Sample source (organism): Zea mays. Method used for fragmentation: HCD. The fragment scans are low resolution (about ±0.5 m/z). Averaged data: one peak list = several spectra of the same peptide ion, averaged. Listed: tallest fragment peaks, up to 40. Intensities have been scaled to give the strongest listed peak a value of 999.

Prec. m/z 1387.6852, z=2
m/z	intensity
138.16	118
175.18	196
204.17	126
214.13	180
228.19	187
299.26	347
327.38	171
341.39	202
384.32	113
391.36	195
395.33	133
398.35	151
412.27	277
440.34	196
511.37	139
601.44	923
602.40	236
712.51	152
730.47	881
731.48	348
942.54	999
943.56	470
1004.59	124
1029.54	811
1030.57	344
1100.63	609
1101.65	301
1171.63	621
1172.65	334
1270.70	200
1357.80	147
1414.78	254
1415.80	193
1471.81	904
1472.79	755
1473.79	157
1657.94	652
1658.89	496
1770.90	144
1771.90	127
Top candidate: VGGLIAYDNTLWGGSVAASPDEPLSER (0.99)
Modifications: none
Chemical formula: C122H188N32O42
Monoisotopic mass: 2773.3559 Da
Order not fixed by the main ion series: V1-G3, Y7-T10, P20-D21, P23-L24, S25-E26
Interpreted peaks: 175.18 -> y1; 214.13 -> b3; 299.26 -> a4; 327.38 -> b4; 391.36 -> y3; 412.27 -> a5; 440.34 -> b5; 511.37 -> b6; 601.44 -> y5; 602.40 -> y5 13C; 712.51 -> y6-H2O; 730.47 -> y6; 731.48 -> y6 13C; 942.54 -> y8; 943.56 -> y8 13C; 1004.59 -> b10; 1029.54 -> y9; 1030.57 -> y9 13C; 1100.63 -> y10; 1101.65 -> y10 13C; 1171.63 -> y11; 1172.65 -> y11 13C; 1270.70 -> y12; 1357.80 -> y13; 1414.78 -> y14; 1415.80 -> y14 13C; 1471.81 -> y15; 1472.79 -> y15 13C; 1657.94 -> y16; 1658.89 -> y16 13C; 1770.90 -> y17; 1771.90 -> y17 13C